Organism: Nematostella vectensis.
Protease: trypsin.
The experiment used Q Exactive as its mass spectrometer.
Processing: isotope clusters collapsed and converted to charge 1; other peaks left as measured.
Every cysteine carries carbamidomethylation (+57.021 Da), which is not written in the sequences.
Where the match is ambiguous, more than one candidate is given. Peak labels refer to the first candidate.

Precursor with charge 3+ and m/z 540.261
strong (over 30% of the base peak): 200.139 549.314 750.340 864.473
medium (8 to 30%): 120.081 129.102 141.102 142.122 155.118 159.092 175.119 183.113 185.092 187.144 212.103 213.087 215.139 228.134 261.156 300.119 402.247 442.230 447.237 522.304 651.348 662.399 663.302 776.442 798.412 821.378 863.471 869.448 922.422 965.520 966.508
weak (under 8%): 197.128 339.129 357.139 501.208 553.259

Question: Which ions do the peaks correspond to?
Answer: 261.156 -> y2 +NK | 447.237 -> y3 +W | 663.302 -> y5 +SE | 750.340 -> y6 +S | 821.378 -> y7 +A | 922.422 -> y8 +T | 228.134 -> b2 +NI | 798.412 -> b8 | 869.448 -> b9 +A | 129.102 -> y1-18 | 200.139 -> a2 | 300.119 -> int(PDS) | 357.139 -> int(PDSG) | 159.092 -> immonium W

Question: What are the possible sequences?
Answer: NIPDSGLTASSEWNK
Confidence: confident

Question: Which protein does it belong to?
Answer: Uncharacterized protein (NEMVEDRAFT_v1g247592, A7SV43), residues 662 to 676 (other genes whose proteins hold it: 1).

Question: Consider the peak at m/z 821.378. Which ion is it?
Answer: At m/z 821.378 the ion is y7, which denotes the last 7 residues (ASSEWNK), charge 1+.